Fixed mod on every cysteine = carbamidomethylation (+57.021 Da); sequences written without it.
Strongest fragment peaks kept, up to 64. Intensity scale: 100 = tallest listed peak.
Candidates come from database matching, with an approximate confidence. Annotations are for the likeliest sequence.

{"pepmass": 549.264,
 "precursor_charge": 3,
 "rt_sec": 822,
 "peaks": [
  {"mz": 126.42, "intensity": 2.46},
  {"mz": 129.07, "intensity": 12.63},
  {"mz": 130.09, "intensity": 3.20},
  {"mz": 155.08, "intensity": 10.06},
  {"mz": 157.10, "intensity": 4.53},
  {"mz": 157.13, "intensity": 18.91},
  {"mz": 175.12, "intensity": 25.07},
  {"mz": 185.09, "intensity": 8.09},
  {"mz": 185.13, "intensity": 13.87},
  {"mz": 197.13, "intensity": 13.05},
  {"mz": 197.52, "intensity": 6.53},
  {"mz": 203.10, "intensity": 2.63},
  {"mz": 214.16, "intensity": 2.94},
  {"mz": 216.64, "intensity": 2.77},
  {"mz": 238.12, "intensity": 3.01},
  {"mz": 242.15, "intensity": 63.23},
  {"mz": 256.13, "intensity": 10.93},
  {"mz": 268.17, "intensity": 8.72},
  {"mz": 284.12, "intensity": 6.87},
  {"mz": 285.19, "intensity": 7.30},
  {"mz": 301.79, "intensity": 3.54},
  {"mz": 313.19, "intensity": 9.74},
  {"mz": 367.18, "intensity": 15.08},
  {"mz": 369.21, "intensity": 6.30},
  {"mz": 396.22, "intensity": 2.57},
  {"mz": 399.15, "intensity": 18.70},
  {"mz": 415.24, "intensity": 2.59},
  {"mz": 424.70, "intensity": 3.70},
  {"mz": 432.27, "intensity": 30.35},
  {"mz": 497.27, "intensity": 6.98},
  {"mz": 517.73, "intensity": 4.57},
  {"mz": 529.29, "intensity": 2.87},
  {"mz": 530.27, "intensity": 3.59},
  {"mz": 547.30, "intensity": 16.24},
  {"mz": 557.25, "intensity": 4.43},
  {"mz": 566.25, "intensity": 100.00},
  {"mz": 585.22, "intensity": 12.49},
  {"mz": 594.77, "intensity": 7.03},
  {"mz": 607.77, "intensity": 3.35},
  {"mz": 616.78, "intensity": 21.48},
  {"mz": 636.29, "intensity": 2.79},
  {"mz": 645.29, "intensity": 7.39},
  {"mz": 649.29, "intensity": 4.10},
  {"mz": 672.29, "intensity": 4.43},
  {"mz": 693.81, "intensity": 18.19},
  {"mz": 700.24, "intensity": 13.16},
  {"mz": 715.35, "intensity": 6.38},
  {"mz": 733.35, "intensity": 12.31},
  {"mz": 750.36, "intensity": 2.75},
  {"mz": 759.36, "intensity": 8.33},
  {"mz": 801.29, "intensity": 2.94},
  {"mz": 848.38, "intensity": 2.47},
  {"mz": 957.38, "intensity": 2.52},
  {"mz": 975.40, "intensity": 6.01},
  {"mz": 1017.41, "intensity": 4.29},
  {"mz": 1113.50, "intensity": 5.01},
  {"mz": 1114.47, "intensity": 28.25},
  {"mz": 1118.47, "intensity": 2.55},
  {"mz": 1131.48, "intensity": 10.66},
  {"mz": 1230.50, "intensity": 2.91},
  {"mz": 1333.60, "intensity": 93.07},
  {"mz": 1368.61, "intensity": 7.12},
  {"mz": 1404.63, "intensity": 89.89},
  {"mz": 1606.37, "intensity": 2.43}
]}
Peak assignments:
b(2): 129.07
internal-PG: 155.08
internal-AL-CO: 157.13
y(1): 175.12
internal-TT-H2O: 185.09
internal-AL: 185.13
internal-TT: 203.10
a(3): 214.16
y(3) 2+: 216.64
internal-TPG-H2O: 238.12
b(3): 242.15
internal-TPG: 256.13
internal-PGE: 284.12
a(4): 285.19
b(4): 313.19
y(6) 2+: 367.18
b(5)-H2O: 396.22
internal-PGED: 399.15
y(3)-NH3: 415.24
y(7) 2+: 424.70
y(3): 432.27
b(6)-H2O: 497.27
y(9) 2+: 517.73
y(4)-H2O: 529.29
y(4)-NH3: 530.27
y(4): 547.30
y(10)-H2O 2+: 557.25
y(10) 2+: 566.25
internal-PGEDAD: 585.22
y(11)-H2O 2+: 607.77
y(11) 2+: 616.78
y(5)-NH3: 645.29
y(13)-H2O 2+: 693.81
y(6)-H2O: 715.35
y(6): 733.35
y(14)-H2O 2+: 750.36
y(14) 2+: 759.36
y(10)-H2O: 1113.50
y(10)-NH3: 1114.47
y(12): 1333.60
y(13): 1404.63
Peptide call: GALATTPGEDADDTRR (very high)
PTMs: none; Intensity explained: 85%; Protein: adenosylmethionine decarboxylase (SMACR_03157, A0A8S8ZY19); Residues: 435-450; Protein's organism: Sordaria macrospora; Observed mass: 1644.770 Da; Order not fixed by the main ion series: G1-A2, G8-E9, A11-D12, T14-R15

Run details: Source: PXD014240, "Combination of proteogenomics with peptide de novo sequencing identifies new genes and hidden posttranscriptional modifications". Sample source (organism): Sordaria macrospora. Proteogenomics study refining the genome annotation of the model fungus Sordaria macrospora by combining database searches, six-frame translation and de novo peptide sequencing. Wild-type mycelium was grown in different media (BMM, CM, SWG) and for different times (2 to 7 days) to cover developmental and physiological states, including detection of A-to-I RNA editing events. The proteins were cleaved with trypsin.